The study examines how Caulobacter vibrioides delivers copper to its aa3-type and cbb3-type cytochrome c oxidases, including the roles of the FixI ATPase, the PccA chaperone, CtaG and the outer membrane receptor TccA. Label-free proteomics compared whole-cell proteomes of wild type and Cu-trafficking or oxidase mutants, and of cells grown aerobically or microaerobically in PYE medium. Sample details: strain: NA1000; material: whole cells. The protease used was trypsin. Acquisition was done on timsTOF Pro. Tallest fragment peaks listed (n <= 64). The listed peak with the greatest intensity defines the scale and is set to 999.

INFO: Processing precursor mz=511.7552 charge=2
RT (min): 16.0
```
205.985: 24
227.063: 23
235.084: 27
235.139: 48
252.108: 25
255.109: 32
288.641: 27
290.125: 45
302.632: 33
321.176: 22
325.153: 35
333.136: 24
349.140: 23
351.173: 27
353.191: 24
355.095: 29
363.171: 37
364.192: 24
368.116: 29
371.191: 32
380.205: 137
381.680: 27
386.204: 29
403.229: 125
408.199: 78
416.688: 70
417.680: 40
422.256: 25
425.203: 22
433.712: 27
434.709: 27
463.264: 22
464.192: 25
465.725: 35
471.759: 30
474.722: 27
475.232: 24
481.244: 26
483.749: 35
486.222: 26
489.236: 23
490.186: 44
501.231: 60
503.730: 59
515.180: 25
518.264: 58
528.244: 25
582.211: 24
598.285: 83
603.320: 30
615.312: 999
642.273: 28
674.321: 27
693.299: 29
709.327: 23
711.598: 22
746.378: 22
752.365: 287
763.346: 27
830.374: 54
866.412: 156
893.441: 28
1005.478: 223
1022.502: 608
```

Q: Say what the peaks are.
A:
ion	m/z
y3+ +LDR	403.229
y4+ +D	518.264
y5+ +P	615.312
y6+ +H	752.365
y7+ +N	866.412
y7++	433.712
b4+	408.199
y3-NH3+	386.204
y4-NH3+	501.231
y5-NH3+	598.285
y7-NH3++	425.203
y8-NH3++	474.722
b8-H2O+	830.374
a4+	380.205
precursor+	1022.502
internal NH	252.108
internal NHPD	464.192

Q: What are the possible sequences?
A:
* GVNHPDLDR (firm)